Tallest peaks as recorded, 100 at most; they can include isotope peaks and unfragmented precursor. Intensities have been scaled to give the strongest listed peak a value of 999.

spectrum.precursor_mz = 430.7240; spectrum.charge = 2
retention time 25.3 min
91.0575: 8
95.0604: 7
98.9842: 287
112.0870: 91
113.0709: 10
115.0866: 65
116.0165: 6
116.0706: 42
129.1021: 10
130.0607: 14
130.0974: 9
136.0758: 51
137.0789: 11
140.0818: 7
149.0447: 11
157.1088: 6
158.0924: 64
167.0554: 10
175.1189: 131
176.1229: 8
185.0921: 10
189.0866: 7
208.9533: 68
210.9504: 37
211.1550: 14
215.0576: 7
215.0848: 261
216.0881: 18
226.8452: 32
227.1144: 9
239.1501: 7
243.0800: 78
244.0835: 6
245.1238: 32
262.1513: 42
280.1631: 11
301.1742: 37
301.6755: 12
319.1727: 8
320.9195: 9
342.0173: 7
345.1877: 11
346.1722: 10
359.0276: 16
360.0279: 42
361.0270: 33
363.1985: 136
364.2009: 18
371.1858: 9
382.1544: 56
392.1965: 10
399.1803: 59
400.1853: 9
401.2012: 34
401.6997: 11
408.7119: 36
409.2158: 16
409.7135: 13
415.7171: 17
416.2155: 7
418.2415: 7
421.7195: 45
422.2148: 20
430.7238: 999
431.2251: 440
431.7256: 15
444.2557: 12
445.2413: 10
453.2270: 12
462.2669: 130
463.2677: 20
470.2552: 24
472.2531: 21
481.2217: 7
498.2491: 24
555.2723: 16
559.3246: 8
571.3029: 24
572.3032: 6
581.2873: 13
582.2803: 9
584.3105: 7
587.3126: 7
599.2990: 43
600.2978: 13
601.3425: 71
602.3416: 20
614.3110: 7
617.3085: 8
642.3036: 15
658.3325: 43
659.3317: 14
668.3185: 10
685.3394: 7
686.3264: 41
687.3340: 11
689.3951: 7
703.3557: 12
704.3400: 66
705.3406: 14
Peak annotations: [(175.1189, "y1 +R"), (262.1513, "y2 +S"), (363.1985, "y3 +T"), (462.2669, "y4 +V"), (243.0800, "b2 +C(+39.99)V"), (399.1803, "b3 +R"), (498.2491, "b4 +V"), (599.2990, "b5 +T"), (686.3264, "b6 +S"), (157.1088, "y1-H2O"), (158.0924, "y1-NH3"), (245.1238, "y2-NH3"), (345.1877, "y3-H2O"), (346.1722, "y3-NH3"), (444.2557, "y4-H2O"), (445.2413, "y4-NH3"), (601.3425, "y5-NH3"), (301.1742, "y5-NH3^2"), (382.1544, "b3-NH3"), (481.2217, "b4-NH3"), (581.2873, "b5-H2O"), (668.3185, "b6-H2O"), (116.0165, "a1"), (215.0848, "a2"), (371.1858, "a3"), (470.2552, "a4"), (571.3029, "a5"), (658.3325, "a6"), (421.7195, "p-H2O^2"), (422.2148, "p-NH3^2"), (430.7238, "p^2"), (189.0866, "int(TS)"), (112.0870, "Imm-R-NH3"), (176.1229, "y1 13C"), (216.0881, "a2 13C"), (244.0835, "b2 13C"), (301.6755, "y5-NH3^2 13C"), (364.2009, "y3 13C"), (400.1853, "b3 13C"), (431.2251, "p^2 13C"), (431.7256, "p^2 13C2"), (463.2677, "y4 13C"), (572.3032, "a5 13C"), (600.2978, "b5 13C"), (602.3416, "y5-NH3 13C"), (659.3317, "a6 13C"), (687.3340, "b6 13C")]
ID: C(+39.99)VRVTSR
Match confidence: 70%
Measured neutral mass: 859.433 Da

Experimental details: Sample: Equus caballus. The sample: health: non-pregnant; time: day 14 post-ovulation. Protease for the digest: trypsin. Fragment ions were generated by HCD.